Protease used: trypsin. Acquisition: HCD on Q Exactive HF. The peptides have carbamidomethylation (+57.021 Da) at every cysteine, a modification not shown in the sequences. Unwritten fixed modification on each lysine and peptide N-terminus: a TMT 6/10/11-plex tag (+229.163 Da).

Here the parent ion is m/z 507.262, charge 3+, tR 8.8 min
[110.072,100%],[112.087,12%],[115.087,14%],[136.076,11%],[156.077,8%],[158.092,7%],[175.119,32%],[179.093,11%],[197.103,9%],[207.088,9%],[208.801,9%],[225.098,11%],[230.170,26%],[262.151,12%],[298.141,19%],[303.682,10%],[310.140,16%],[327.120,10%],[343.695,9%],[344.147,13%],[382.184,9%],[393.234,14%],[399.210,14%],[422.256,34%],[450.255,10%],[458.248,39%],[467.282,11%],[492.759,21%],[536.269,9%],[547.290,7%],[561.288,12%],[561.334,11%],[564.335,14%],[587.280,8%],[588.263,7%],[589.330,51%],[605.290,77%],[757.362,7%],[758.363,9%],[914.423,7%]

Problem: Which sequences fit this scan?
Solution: YGRPPDS[-18.0106]HHSR
ID confidence: 90%
Other candidates: none

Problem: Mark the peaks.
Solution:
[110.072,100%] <Imm-H>,[112.087,12%] <Imm-R-NH3>,[115.087,14%] <unassigned>,[136.076,11%] <Imm-Y>,[156.077,8%] <unassigned>,[158.092,7%] <y(1)-NH3>,[175.119,32%] <y(1)>,[179.093,11%] <S[-18.0106]H-CO internal>,[197.103,9%] <HS-CO internal>,[207.088,9%] <S[-18.0106]H internal>,[208.801,9%] <unassigned>,[225.098,11%] <HS internal>,[230.170,26%] <cleaved tag>,[262.151,12%] <y(2)>,[298.141,19%] <unassigned>,[303.682,10%] <b(3)^2>,[310.140,16%] <PPD internal>,[327.120,10%] <unassigned>,[343.695,9%] <b(4)-NH3^2>,[344.147,13%] <S[-18.0106]HH internal>,[382.184,9%] <y(3)-NH3>,[393.234,14%] <b(1)>,[399.210,14%] <y(3)>,[422.256,34%] <a(2)>,[450.255,10%] <b(2)>,[458.248,39%] <b(6)^2>,[467.282,11%] <unassigned>,[492.759,21%] <b(7)^2>,[536.269,9%] <y(4)>,[547.290,7%] <unassigned>,[561.288,12%] <b(8)^2>,[561.334,11%] <unassigned>,[564.335,14%] <unassigned>,[587.280,8%] <y(5)-H2O>,[588.263,7%] <y(5)-NH3>,[589.330,51%] <b(3)-NH3>,[605.290,77%] <y(5)>,[757.362,7%] <unassigned>,[758.363,9%] <unassigned>,[914.423,7%] <y(8)>